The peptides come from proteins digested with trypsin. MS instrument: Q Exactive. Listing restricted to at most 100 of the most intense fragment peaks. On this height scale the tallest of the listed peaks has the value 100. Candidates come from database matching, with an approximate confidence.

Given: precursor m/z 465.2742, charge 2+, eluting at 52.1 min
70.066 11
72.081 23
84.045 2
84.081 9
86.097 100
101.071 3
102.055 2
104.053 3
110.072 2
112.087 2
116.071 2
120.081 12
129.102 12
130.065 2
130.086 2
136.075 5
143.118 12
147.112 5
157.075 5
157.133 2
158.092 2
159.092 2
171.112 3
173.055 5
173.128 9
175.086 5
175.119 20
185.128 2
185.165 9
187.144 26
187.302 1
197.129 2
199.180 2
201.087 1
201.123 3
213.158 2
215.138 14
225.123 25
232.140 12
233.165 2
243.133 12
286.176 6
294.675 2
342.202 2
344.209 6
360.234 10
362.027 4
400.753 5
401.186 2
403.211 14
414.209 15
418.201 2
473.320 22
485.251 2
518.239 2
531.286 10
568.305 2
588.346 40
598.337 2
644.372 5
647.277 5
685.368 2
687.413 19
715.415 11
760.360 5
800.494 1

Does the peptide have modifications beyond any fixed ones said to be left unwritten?
No.

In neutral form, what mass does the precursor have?
Applying (m/z − 1.00728) × 2 yields 928.534 Da.

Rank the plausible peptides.
TLAILADGR
Posterior probability: 99%
Alternatives: none found

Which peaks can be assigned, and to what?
[(86.097, "immonium L/I"), (112.087, "immonium R-NH3"), (158.092, "y1-NH3"), (175.119, "y1"), (187.144, "a2"), (197.129, "b2-H2O"), (215.138, "b2"), (232.140, "y2"), (286.176, "b3"), (418.201, "y4"), (531.286, "y5"), (644.372, "y6"), (715.415, "y7")]